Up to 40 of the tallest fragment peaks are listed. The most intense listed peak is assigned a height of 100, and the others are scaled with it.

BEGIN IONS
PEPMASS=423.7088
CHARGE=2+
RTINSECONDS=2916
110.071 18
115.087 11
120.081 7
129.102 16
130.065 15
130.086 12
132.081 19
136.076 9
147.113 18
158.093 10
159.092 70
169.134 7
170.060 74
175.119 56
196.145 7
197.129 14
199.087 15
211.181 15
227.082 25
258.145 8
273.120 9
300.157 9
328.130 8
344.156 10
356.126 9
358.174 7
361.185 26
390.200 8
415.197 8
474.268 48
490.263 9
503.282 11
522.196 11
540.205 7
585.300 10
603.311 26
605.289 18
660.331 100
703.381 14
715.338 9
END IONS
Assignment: WGELADR
Match probability: 0.99
Other contenders: nothing close
Modified residues: none
Molecular formula: C37H55N11O12
Theoretical neutral mass: 845.4032 Da
Matched intensity: 49%
Bonds covered: 5 of 6
Protein match: Probable acyl-CoA dehydrogenase FadE8 (fadE8, I6X9J0)
Protein positions: 56-62
Matched peaks:
ion	m/z
y1-NH3	158.093
imm(W)	159.092
y1	175.119
y2-NH3	273.120
internal GEL	300.157
y3-NH3	344.156
y3	361.185
p-NH3++	415.197
y4	474.268
y5-H2O	585.300
y5	603.311
y6	660.331

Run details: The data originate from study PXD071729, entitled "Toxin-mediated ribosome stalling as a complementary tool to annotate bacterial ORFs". Source species: Mycobacterium tuberculosis H37Rv. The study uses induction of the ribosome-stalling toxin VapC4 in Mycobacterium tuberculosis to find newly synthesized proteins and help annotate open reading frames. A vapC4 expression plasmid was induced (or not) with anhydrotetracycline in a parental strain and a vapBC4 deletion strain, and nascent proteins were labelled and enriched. Protein cleavage by trypsin. Note that the instrument was Orbitrap Eclipse.